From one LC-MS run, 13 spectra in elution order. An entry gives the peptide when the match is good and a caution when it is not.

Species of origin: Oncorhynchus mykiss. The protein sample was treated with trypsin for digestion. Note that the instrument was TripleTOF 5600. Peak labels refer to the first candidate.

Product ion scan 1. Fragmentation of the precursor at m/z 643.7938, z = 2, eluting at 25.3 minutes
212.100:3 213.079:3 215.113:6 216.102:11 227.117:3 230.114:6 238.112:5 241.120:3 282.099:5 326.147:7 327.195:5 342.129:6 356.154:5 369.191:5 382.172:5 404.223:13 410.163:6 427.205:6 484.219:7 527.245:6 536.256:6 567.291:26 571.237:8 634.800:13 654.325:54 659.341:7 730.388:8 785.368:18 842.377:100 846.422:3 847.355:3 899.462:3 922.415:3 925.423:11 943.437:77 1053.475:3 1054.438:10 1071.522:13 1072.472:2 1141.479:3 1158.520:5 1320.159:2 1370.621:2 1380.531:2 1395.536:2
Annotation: 404.223: y4 | 567.291: y5 | 654.325: y6 | 785.368: y7 | 842.377: y8 | 943.437: y9 | 536.256: y10(2+) | 1158.520: y11 | 216.102: b3 | 925.423: y9-H2O | 1053.475: y10-H2O | 527.245: y10-H2O(2+) | 1141.479: y11-NH3 | 326.147: b4-H2O | 484.219: b6-H2O | 634.800: precursor-H2O(2+) | 230.114: internal QT
Top candidate: GASQTGMSYGATR
Chance of being right: 99%
Bond coverage: 8 of 12

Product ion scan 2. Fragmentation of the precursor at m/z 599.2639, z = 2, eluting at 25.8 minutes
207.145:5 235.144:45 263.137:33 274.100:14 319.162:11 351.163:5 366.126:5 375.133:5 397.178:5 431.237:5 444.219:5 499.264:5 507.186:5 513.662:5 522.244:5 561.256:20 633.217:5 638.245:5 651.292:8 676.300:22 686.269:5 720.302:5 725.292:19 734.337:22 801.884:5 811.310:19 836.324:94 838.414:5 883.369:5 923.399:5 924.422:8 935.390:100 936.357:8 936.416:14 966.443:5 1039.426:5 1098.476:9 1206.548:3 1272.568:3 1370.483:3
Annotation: 561.256: y5 | 676.300: y6 | 836.324: y7 | 935.390: y8 | 263.137: b2 | 522.244: b4 | 235.144: a2 | 375.133: internal VC(cam)D
Top candidate: VYVC(cam)DEGAER
Chance of being right: 90%
Bond coverage: 4 of 9

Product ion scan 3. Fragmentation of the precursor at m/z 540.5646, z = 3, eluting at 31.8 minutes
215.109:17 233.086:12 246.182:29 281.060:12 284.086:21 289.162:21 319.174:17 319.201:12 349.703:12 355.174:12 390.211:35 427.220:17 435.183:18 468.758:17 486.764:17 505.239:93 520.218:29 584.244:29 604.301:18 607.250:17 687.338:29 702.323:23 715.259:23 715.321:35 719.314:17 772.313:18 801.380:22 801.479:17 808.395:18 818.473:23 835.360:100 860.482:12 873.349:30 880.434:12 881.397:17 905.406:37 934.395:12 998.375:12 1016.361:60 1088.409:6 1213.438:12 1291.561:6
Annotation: 319.174: y3 | 390.211: y4 | 505.239: y5 | 604.301: y6 | 905.406: y9 | 584.244: b5 | 772.313: b7 | 1016.361: b9 | 998.375: b9-H2O
Top candidate: YHGPEMGEDVDAGSR
Chance of being right: 99%
Bond coverage: 7 of 14

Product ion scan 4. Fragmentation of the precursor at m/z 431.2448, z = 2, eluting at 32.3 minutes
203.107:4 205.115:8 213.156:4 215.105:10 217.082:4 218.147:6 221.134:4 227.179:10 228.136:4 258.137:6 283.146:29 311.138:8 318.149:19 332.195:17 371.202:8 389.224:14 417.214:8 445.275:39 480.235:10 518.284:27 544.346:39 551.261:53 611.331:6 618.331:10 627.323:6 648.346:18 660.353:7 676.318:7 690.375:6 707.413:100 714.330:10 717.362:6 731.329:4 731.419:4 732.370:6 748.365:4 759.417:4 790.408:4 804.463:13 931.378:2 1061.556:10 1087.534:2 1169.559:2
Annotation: 218.147: y2 | 332.195: y3 | 445.275: y4 | 544.346: y5 | 707.413: y6 | 804.463: y7 | 318.149: b3 | 417.214: b4 | 690.375: y6-NH3 | 627.323: b6-NH3 | 228.136: internal LN
Top candidate: GPYVLNAK
Chance of being right: 99%
Bond coverage: 6 of 7
Protein match: Collagen alpha-3(VI) chain (GSONMT00017586001, A0A060WVR1)
Position in protein: 2109-2116
Organism: Oncorhynchus mykiss

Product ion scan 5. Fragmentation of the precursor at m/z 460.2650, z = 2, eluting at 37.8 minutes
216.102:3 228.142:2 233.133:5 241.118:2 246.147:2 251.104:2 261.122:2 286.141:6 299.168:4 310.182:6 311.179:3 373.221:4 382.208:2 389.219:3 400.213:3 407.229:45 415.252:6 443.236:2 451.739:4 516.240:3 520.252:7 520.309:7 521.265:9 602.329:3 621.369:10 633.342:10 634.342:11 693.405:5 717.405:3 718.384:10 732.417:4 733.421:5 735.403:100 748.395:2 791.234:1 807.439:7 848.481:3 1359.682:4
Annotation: 310.182: y2 | 407.229: y3 | 520.309: y4 | 621.369: y5 | 311.179: y5(2+) | 735.403: y6 | 848.481: y7 | 299.168: b3 | 400.213: b4 | 717.405: y6-H2O | 718.384: y6-NH3 | 382.208: b4-H2O | 261.122: internal PY
Top candidate: AINTLPYK
Chance of being right: 99%
Bond coverage: 6 of 7

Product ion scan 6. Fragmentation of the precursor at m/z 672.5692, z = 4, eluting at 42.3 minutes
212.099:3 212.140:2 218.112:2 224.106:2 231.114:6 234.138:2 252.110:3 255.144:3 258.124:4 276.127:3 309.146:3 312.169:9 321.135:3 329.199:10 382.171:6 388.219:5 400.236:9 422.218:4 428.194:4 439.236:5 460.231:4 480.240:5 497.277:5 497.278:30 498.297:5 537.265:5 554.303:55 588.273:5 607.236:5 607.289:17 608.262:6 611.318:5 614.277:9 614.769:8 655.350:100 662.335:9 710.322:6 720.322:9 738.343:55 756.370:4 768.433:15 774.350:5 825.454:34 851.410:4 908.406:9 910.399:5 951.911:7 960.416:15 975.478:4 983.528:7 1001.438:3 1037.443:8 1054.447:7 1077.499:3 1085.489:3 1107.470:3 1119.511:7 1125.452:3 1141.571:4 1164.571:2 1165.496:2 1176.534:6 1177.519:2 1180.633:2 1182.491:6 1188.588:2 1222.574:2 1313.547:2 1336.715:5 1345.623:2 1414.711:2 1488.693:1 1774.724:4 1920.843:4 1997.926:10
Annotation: 329.199: y3 | 400.236: y4 | 497.278: y5 | 554.303: y6 | 655.350: y7 | 768.433: y8 | 825.454: y9 | 983.528: y11 | 1414.711: y16 | 756.370: y17(2+) | 975.478: y22(2+) | 252.110: b3 | 422.218: b5 | 607.289: b7 | 738.343: b8 | 908.406: b10 | 1119.511: b12 | 1176.534: b13 | 960.416: b22(2+) | 255.144: y2-NH3 | 312.169: y3-NH3 | 720.322: b8-H2O | 1774.724: b20-NH3 | 951.911: b22-NH3(2+) | 382.171: internal P(ox)GPN
Top candidate: GHGGLQGMP(ox)GPNGPSGETGSAGITGPAGPR
Chance of being right: 95%
Bond coverage: 16 of 29

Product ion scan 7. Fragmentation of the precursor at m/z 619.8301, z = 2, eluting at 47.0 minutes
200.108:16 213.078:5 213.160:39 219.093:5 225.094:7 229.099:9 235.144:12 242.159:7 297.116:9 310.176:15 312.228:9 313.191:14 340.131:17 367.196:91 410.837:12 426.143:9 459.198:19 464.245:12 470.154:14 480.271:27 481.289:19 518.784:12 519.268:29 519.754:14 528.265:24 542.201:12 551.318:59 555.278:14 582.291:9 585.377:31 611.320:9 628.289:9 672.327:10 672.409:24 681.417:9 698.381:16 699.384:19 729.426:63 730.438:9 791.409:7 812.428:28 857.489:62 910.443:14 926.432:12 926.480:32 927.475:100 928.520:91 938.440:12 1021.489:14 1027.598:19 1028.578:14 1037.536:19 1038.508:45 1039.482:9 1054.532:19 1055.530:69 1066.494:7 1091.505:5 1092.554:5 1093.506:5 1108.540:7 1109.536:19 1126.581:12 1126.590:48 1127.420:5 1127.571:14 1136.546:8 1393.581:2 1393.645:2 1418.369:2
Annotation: 310.176: y2 | 367.196: y3 | 551.318: y5 | 698.381: y6 | 812.428: y7 | 926.480: y8 | 1054.532: y9 | 313.191: b3 | 1092.554: b10 | 1108.540: y10-NH3 | 611.320: precursor-NH3(2+)
Top candidate: LAQNNFALGYK
Chance of being right: 99%
Bond coverage: 8 of 10
Apparently also in the isolation window: VLVAQGSPVTLR (2+, m/z 620.37): 213.160: b2 | 312.228: b3 | 672.409: y6 | 729.426: y7 | 857.489: y8 | 928.520: y9

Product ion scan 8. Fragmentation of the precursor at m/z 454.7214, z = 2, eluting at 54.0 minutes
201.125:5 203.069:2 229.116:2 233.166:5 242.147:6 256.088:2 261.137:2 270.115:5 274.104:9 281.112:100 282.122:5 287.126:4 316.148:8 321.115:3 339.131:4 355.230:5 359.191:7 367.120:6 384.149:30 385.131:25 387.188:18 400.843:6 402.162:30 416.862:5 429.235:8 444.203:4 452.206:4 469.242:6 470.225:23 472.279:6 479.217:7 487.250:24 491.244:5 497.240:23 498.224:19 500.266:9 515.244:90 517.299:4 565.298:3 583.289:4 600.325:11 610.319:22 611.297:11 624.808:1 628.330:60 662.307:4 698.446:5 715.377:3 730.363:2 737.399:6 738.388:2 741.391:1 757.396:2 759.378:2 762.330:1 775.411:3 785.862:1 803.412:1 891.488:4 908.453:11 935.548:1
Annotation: 281.112: y2 | 402.162: b4 | 515.244: b5 | 628.330: b6 | 775.411: b7 | 384.149: b4-H2O | 385.131: b4-NH3 | 497.240: b5-H2O | 498.224: b5-NH3 | 610.319: b6-H2O | 611.297: b6-NH3 | 757.396: b7-H2O | 487.250: a5 | 201.125: internal DI-CO | 229.116: internal DI | 274.104: internal ASD | 316.148: internal SDI | 387.188: internal ASDI | 429.235: internal SDII
Top candidate: QASDIIFD
Chance of being right: 95%
Bond coverage: 4 of 7

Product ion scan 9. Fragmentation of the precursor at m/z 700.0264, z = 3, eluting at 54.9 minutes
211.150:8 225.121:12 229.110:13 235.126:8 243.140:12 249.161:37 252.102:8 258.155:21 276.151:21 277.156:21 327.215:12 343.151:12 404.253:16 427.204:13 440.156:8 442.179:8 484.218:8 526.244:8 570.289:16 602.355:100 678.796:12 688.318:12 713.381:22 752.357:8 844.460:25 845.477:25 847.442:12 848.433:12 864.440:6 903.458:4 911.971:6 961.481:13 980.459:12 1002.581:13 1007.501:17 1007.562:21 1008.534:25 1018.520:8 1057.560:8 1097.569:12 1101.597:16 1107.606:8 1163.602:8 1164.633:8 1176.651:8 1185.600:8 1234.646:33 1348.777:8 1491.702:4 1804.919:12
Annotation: 404.253: y3 | 602.355: y5 | 847.442: y16(2+) | 277.156: b2 | 911.971: b17(2+) | 713.381: y6-H2O | 1804.919: b17-H2O | 903.458: b17-NH3(2+) | 249.161: a2
Top candidate: YLQGSDSIAGVYLEPTKEK
Chance of being right: 90%
Bond coverage: 5 of 18

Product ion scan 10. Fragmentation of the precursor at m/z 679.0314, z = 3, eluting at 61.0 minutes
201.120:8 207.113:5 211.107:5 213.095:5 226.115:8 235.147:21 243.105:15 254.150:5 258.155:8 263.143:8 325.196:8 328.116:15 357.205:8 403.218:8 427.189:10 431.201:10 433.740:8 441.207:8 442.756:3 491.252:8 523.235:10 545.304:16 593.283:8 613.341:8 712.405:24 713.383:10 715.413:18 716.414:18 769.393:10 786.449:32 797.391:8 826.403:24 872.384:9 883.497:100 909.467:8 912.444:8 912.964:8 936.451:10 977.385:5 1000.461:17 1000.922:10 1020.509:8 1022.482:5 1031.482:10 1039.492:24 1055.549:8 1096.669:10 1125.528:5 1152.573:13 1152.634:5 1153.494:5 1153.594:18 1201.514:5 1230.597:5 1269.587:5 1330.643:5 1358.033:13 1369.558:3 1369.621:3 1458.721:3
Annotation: 545.304: y4 | 715.413: y6 | 786.449: y7 | 883.497: y8 | 243.105: b2 | 613.341: b5 | 712.405: b6 | 1039.492: b9 | 1152.573: b10 | 433.740: y8-NH3(2+) | 1022.482: b9-NH3 | 328.116: internal PDD
Top candidate: NQLKEVPDDLPAGLEQLR
Chance of being right: 90%
Bond coverage: 8 of 17

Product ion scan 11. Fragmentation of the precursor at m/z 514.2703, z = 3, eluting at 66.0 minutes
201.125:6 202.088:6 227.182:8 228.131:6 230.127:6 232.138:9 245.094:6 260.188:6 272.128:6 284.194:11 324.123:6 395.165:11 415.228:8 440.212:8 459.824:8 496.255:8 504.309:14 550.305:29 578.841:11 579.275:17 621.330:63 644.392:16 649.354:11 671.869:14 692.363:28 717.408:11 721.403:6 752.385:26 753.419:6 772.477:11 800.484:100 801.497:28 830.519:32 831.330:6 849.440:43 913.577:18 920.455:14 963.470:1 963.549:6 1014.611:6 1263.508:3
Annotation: 550.305: y4 | 621.330: y5 | 752.385: y6 | 849.440: y7 | 692.363: b7 | 920.455: b9 | 496.255: b10(2+) | 395.165: internal ADHA
Top candidate: AIADHALPMAFLDR
Chance of being right: 90%
Bond coverage: 4 of 13

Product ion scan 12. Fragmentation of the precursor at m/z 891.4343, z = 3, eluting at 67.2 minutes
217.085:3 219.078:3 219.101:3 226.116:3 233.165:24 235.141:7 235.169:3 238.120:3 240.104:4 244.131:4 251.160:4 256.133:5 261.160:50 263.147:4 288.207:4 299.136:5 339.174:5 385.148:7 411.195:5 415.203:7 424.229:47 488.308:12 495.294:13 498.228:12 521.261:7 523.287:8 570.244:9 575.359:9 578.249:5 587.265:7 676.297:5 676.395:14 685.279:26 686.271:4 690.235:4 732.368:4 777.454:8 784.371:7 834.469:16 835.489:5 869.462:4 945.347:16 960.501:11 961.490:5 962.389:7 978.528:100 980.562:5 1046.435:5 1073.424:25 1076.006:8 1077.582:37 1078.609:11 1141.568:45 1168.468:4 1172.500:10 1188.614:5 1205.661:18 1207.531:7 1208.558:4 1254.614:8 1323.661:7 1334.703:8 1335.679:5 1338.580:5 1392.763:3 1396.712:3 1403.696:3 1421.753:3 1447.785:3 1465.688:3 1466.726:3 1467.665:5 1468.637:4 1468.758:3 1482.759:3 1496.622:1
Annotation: 288.207: y2 | 575.359: y5 | 676.395: y6 | 777.454: y7 | 834.469: y8 | 978.528: y10 | 1077.582: y11 | 1205.661: y12 | 1334.703: y13 | 261.160: b2 | 424.229: b3 | 523.287: b4 | 1338.580: b13 | 1467.665: b14 | 960.501: y10-H2O | 961.490: y10-NH3 | 1188.614: y12-NH3 | 233.165: a2 | 238.120: internal PAS-H2O | 244.131: internal VSG | 256.133: internal PAS
Top candidate: LFYVPASGGAEDMEQVSGGTTSTVLR
Chance of being right: 90%
Bond coverage: 12 of 25

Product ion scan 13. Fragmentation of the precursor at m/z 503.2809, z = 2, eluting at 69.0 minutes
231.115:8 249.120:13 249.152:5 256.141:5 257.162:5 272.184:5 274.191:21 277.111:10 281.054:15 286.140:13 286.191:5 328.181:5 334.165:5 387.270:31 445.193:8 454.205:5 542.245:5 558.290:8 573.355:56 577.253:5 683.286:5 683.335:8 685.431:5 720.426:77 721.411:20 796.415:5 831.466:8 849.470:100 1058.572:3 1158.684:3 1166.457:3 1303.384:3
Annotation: 387.270: y3 | 573.355: y4 | 720.426: y5 | 286.140: b3
Top candidate: VEGFWVLR
Chance of being right: 75%
Other possibilities: VGEFWVLR 5%